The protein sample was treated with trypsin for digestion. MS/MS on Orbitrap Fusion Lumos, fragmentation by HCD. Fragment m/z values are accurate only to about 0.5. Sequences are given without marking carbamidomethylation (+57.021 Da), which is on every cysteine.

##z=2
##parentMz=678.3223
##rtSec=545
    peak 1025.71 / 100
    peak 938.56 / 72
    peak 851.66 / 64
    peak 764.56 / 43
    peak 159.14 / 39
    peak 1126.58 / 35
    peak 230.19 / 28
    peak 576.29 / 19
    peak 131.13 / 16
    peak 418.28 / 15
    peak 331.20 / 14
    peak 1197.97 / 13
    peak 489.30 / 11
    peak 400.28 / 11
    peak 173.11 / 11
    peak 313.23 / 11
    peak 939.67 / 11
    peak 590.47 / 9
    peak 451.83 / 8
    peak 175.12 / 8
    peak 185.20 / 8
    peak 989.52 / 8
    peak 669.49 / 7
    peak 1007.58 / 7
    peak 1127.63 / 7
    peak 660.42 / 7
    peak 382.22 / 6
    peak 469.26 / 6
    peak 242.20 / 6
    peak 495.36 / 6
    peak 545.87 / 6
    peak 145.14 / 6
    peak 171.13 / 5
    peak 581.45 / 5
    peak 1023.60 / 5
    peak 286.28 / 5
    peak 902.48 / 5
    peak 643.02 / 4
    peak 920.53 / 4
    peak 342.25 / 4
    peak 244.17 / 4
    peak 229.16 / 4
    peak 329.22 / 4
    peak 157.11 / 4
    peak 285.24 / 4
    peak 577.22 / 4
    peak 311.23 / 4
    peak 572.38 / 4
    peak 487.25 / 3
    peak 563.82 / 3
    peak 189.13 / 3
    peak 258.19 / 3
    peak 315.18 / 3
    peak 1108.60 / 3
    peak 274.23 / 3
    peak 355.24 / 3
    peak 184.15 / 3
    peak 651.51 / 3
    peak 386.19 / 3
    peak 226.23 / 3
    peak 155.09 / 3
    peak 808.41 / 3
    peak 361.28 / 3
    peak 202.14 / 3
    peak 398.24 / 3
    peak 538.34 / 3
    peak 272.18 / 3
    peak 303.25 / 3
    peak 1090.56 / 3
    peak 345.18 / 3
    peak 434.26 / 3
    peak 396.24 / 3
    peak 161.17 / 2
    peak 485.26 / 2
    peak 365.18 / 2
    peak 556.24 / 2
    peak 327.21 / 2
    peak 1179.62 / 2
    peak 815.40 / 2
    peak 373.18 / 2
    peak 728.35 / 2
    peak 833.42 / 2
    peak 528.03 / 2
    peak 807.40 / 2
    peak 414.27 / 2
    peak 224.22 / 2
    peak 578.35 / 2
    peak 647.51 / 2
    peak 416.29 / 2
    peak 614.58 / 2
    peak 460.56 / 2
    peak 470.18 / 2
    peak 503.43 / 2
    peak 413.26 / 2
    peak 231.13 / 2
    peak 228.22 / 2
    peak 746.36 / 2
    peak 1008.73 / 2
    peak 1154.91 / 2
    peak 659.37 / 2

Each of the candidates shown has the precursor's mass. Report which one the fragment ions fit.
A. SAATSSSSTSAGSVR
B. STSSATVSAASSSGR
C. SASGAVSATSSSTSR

Selected: A, SAATSSSSTSAGSVR. How many b and y ions match? 18 for A, 5 for B and 6 for C.

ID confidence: very strong
Peak assignments:
  1025.71 y11
  938.56 y10
  851.66 y9
  764.56 y8
  159.14 b2
  1126.58 y12
  230.19 b3
  576.29 y6
  131.13 a2
  418.28 b5 or y4
  331.20 b4
  489.30 y5
  400.28 b5-H2O or y4-H2O
  313.23 b4-H2O
  939.67 y10 isotope
  590.47 y13-H2O++
  175.12 y1
  1007.58 y11-H2O
  1127.63 y12 isotope
  660.42 y7-NH3
  577.22 y6 isotope
  487.25 b6-H2O
  1108.60 y12-H2O
  274.23 y2
  361.28 y3
  202.14 a3
  303.25 a4
  1179.62 y13-H2O
  833.42 y9-H2O
  1008.73 y11-H2O isotope